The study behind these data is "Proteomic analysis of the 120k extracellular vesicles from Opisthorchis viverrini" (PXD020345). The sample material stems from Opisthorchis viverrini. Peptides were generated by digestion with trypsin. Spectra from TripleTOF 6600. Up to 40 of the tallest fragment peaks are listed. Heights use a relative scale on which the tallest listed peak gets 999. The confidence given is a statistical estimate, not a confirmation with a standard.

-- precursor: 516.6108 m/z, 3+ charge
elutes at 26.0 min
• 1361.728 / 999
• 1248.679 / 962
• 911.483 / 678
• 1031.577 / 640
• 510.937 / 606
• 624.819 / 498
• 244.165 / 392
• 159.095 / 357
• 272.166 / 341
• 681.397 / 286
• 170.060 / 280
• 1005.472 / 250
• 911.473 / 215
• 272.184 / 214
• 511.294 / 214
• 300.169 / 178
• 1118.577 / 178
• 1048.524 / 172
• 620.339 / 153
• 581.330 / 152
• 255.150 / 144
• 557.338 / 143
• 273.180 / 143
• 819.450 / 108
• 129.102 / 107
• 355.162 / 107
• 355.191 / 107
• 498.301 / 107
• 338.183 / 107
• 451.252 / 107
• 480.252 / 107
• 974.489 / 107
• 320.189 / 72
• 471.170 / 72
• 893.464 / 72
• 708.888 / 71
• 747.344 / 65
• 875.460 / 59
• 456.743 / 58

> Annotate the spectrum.
y2 = 244.165, y5 = 557.338, y8 = 911.483, y9 = 1048.524, y10²⁺ = 581.330, y11 = 1248.679, y11²⁺ = 624.819, y12 = 1361.728, y12²⁺ = 681.397, b2 = 300.169, y1-H2O = 129.102, y3-H2O = 355.191, y8-H2O = 893.464, b8-NH3 = 974.489, a1 = 159.095, a2 = 272.184, precursor-NH3³⁺ = 510.937, int SLH = 338.183, int PEQ = 355.162

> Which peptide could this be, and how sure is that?
  WISLHPEQLAEPK: confident